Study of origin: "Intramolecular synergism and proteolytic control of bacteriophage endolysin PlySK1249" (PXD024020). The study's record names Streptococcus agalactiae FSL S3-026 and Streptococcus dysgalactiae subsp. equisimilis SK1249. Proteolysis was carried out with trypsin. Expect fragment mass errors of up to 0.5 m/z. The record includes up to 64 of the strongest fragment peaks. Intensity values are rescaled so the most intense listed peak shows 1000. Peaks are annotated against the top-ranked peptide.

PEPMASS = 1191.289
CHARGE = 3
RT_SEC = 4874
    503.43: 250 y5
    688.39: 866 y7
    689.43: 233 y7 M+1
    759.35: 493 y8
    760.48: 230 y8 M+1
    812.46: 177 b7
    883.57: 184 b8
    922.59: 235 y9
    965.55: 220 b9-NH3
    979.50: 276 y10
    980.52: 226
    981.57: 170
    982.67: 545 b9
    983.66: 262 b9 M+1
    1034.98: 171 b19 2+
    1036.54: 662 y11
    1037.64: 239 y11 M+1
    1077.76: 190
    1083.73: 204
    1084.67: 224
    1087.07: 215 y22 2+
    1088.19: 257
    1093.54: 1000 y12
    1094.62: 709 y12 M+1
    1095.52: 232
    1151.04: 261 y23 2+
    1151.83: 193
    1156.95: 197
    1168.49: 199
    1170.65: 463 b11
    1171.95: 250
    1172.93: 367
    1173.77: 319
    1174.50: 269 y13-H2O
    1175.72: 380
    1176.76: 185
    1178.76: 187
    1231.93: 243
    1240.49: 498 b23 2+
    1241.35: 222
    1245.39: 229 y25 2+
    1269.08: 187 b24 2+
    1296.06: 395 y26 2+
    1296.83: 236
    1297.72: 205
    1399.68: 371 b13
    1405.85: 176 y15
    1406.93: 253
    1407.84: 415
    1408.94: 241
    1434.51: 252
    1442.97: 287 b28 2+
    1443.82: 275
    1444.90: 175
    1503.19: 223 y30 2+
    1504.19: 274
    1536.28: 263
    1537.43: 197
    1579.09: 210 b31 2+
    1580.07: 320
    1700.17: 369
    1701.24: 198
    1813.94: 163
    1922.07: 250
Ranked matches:
1. LVINQPFAVTSTQGSYDVFVNVVGGGYAGQSGAIR	strong, 90%
Molecular formula: C160H247N43O50
Matched intensity: 56%
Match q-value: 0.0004
Protein's organism: Streptococcus agalactiae
Observed mass: 3570.845 Da
Order not shown by the fragments: L1-Q5, P6-F7, G14-F19, N21-V23, G29-Q30, G32-R35